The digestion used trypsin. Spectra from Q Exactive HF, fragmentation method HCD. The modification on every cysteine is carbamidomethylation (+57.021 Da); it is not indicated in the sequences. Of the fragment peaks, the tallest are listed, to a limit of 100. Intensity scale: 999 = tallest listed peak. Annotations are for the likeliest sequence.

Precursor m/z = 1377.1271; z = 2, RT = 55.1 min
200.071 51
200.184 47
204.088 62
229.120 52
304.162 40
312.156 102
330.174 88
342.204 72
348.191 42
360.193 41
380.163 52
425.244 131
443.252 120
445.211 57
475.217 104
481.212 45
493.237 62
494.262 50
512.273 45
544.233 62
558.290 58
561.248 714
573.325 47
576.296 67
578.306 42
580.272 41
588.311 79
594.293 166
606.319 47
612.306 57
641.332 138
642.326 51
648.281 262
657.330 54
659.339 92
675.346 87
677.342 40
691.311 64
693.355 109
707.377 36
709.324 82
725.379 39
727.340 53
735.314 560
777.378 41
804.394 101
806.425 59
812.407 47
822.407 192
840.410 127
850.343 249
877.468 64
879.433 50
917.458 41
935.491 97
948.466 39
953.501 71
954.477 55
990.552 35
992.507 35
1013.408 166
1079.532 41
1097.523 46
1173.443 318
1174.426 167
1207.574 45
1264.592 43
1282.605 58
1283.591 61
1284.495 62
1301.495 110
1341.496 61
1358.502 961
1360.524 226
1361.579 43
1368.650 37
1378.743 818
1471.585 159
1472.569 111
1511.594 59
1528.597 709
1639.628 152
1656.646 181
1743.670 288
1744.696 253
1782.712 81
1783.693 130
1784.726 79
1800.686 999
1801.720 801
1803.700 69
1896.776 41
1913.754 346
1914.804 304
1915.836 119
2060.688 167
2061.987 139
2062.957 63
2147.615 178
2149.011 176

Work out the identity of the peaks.
229.120 b2, 304.162 y2, 342.204 b3, 348.191 internal SFL, 425.244 b4-18, 443.252 b4, 561.248 y4, 588.311 b5-18, 606.319 b5, 648.281 y5, 675.346 b6-18, 693.355 b6, 735.314 y6, 822.407 b7-18, 840.410 b7, 850.343 y7, 935.491 b8-18, 953.501 b8, 992.507 b9-18, 1013.408 y8, 1079.532 b10-18, 1173.443 y9, 1301.495 y10, 1341.496 y11-17, 1358.502 y11, 1471.585 y12, 1511.594 y13-17, 1528.597 y13, 1639.628 y14-17, 1782.712 y16-18, 1783.693 y16-17, 1896.776 y17-17

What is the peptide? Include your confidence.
{"LDLTYSFLGSQGIGQCYDSSPCER": 0.99}

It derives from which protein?
Basement membrane-specific heparan sulfate proteoglycan core protein (HSPG2, P98160), residues 4087 to 4110.

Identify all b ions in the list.
b2, b3, b4, b5, b6, b7 and b8.

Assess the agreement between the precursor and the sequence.
The calculated m/z is 1377.1127, so the error is +10.4 ppm.